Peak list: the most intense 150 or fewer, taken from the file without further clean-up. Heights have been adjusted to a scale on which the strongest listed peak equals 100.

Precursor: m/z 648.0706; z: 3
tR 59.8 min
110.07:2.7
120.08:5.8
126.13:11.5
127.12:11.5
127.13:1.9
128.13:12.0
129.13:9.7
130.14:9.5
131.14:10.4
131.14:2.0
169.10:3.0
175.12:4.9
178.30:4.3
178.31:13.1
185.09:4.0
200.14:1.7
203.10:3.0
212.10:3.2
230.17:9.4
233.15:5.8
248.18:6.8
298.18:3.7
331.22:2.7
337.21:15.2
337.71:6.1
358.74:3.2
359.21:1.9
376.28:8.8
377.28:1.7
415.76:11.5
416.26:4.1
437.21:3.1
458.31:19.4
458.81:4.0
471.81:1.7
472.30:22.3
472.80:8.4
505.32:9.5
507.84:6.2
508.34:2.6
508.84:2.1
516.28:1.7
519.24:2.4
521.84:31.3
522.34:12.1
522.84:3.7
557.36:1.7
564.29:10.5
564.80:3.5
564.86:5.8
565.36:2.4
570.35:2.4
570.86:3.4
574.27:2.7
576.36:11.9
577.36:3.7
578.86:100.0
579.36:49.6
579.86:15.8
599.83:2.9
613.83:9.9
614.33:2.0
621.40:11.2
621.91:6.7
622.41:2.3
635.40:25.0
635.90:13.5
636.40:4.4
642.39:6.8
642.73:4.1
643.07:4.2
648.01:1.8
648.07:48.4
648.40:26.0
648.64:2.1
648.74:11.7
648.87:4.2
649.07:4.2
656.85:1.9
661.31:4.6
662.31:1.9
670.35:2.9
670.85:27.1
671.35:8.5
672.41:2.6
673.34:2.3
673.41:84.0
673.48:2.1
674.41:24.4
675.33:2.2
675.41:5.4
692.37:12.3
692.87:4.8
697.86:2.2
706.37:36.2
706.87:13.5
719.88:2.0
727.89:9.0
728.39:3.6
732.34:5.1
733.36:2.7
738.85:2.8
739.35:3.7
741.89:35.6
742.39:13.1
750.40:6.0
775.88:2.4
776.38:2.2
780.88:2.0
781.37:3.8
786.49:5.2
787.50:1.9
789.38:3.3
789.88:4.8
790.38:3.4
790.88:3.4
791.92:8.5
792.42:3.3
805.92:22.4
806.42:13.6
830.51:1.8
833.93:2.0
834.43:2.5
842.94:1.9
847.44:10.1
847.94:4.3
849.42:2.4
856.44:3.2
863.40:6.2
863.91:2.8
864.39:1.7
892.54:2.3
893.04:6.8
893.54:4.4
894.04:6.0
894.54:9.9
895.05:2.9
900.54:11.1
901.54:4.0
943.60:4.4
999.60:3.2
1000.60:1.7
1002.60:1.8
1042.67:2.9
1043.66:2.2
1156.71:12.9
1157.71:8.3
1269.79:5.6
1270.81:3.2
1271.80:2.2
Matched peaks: {"376.28": "y1 +K[TMT6plex]", "505.32": "y2 +E", "576.36": "y3 +A", "673.41": "y4 +P", "337.21": "y4 2+", "786.49": "y5 +I", "900.54": "y6 +N", "999.60": "y7 +V", "358.74": "b2 2+ +[TMT6plex]-K[TMT6plex]E", "830.51": "b3 +N", "415.76": "b3 2+", "943.60": "b4 +L", "472.30": "b4 2+", "1042.67": "b5 +V", "521.84": "b5 2+", "1156.71": "b6 +N", "578.86": "b6 2+", "1269.79": "b7 +I", "635.40": "b7 2+", "570.35": "b6-NH3 2+", "642.39": "p-NH3 3+", "648.07": "p 3+", "169.10": "int PA", "230.17": "tag ion", "126.13": "reporter ion", "127.12": "reporter ion", "127.13": "reporter ion", "128.13": "reporter ion", "129.13": "reporter ion", "130.14": "reporter ion", "131.14": "reporter ion", "131.14": "reporter ion", "337.71": "y4 2+ isotope", "377.28": "y1 isotope", "416.26": "b3 2+ isotope", "472.80": "b4 2+ isotope", "522.34": "b5 2+ isotope", "522.84": "b5 2+ 2nd isotope", "577.36": "y3 isotope", "579.36": "b6 2+ isotope", "579.86": "b6 2+ 2nd isotope", "635.90": "b7 2+ isotope", "636.40": "b7 2+ 2nd isotope", "642.73": "p-NH3 3+ isotope", "643.07": "p-NH3 3+ 2nd isotope", "648.40": "p 3+ isotope", "648.74": "p 3+ 2nd isotope", "649.07": "p 3+ 3rd isotope", "674.41": "y4 isotope", "675.41": "y4 2nd isotope", "787.50": "y5 isotope", "901.54": "y6 isotope", "1000.60": "y7 isotope", "1157.71": "b6 isotope"}
Suggested sequence: [TMT6plex]-K[TMT6plex]ENLVNIPAEK[TMT6plex] - very strong
Mods: a TMT 6/10/11-plex tag on the N-terminus, a TMT 6/10/11-plex tag on K1 and a TMT 6/10/11-plex tag on K11
Error: +1.7 ppm
Intensity explained: 57%
Bonds covered: 9 of 10
Protein match: Adenylate kinase 3 (ADK2, Q9FK35)
Position in protein: 223-233
Precursor neutral mass: 1941.190 Da

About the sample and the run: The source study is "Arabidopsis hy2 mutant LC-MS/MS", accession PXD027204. Sample origin: Arabidopsis thaliana. Enzymatic digestion was performed using trypsin. Instrument: Orbitrap Fusion Lumos, HCD.